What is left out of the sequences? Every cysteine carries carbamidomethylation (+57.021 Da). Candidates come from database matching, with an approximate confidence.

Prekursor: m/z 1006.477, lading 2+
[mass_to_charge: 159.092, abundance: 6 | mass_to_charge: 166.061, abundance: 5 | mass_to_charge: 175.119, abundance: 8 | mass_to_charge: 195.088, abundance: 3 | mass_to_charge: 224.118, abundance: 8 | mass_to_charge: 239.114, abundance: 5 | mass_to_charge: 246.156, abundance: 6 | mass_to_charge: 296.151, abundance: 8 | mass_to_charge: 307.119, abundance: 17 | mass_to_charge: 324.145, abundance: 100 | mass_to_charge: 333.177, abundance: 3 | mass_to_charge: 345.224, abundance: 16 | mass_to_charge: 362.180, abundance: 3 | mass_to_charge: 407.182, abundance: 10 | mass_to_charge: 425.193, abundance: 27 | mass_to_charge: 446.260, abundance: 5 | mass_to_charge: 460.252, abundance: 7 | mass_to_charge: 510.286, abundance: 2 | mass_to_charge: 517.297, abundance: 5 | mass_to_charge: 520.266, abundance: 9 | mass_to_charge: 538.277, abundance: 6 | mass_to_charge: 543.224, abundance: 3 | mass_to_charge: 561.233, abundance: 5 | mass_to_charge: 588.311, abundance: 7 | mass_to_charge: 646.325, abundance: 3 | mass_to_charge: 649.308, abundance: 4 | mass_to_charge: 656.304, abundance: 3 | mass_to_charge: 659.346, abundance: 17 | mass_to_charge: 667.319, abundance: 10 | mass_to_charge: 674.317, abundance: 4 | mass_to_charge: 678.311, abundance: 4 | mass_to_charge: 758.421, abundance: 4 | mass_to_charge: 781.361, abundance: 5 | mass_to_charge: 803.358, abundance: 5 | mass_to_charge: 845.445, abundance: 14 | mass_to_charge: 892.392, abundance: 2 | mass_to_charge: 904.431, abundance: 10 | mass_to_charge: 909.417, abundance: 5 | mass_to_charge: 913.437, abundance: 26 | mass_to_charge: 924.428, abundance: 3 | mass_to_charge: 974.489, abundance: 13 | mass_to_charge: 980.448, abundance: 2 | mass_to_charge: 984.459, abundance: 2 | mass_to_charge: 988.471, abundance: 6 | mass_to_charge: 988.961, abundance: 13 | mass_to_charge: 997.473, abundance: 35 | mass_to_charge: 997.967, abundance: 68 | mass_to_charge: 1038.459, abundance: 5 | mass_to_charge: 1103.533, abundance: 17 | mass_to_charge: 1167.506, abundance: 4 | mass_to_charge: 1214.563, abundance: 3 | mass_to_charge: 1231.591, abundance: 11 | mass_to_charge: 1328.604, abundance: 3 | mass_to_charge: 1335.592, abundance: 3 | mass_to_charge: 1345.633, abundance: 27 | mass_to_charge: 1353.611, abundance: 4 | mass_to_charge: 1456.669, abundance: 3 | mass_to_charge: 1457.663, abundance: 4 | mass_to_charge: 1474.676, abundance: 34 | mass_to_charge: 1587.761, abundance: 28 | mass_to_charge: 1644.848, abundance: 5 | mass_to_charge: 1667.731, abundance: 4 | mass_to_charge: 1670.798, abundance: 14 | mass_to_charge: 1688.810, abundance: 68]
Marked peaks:
175.119: y1
246.156: y2
345.224: y3
460.252: y4
588.311: y5
659.346: y6
758.421: y7
845.445: y8
974.489: y9
1103.533: y10
1231.591: y11
1345.633: y12
1474.676: y13
1587.761: y14
1688.810: y15
913.437: y16^2
324.145: b2
425.193: b3
538.277: b4
667.319: b5
781.361: b6
909.417: b7
1038.459: b8
1167.506: b9
1353.611: b11
1667.731: b14
1214.563: y11-17
1328.604: y12-17
1456.669: y13-18
1457.663: y13-17
1670.798: y15-18
904.431: y16-18^2
407.182: b3-18
520.266: b4-18
649.308: b5-18
892.392: b7-17
1335.592: b11-18
296.151: a2
510.286: a4
997.473: parent-18^2
997.967: parent-17^2
239.114: internal HT
159.092: immonium W
Top candidate: WHTIENQEESVAQDVAR (confidence 99%)
Modifications: none; Formula: C85H130N26O31; Explained intensity: 86%; Bond coverage: 16 of 16; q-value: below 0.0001; Protein match: Carbonic anhydrase (EHO51_14265, A0A3G8MAF1); Residues: 140-156; Neutral mass: 2010.939 Da

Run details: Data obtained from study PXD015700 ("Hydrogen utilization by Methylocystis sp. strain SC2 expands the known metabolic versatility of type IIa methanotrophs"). The sample was obtained from Methylocystis hydrogenophila. The study tests whether the type IIa methanotroph Methylocystis sp. strain SC2 can use hydrogen together with methane to raise biomass and protein yield. Cultures were grown at different CH4/O2 ratios with or without added H2, and their proteomes were compared by label-free proteomics. Recorded for this sample: strain: SC2; material: cells. Enzymatic digestion was performed using trypsin. Measurements were performed with Q Exactive as the instrument.